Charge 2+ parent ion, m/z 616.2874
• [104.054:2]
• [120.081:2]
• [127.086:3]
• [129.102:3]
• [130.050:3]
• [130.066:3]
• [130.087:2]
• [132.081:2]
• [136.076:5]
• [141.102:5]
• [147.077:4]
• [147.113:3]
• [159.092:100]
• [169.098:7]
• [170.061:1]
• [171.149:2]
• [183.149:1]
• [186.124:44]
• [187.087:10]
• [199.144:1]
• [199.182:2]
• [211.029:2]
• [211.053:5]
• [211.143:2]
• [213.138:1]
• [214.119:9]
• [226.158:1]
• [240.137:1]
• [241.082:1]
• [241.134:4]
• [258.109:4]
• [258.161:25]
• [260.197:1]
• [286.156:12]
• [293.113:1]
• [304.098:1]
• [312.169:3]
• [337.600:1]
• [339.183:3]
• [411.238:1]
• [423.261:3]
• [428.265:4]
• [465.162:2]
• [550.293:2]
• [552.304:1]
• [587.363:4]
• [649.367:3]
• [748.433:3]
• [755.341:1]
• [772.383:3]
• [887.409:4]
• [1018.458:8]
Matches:
1) NVMDGYEYLK - 99%
Modified residues: none
Cleavages seen: 7 of 9
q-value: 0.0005
Protein: Carboxylesterase (est, O32232)
Neutral mass: 1230.560 Da
Annotated peaks:
ion	m/z
imm M	104.054
y1-H2O	129.102
y1-NH3	130.087
imm Y	136.076
y1	147.113
a2	186.124
b2	214.119
y2	260.197
internal MDG	304.098
y3	423.261
internal DGYE	465.162
y4	552.304
y6	772.383
y7	887.409
y8	1018.458

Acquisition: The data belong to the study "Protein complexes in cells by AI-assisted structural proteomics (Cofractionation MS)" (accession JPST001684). Taxon: Bacillus subtilis subsp. subtilis str. 168. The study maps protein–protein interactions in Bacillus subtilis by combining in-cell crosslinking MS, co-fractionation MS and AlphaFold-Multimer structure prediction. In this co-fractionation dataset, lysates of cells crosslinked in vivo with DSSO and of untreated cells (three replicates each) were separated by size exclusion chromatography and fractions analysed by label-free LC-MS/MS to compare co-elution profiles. Sample details: strain: 168. The proteins were cleaved with trypsin. Instrument: Q Exactive.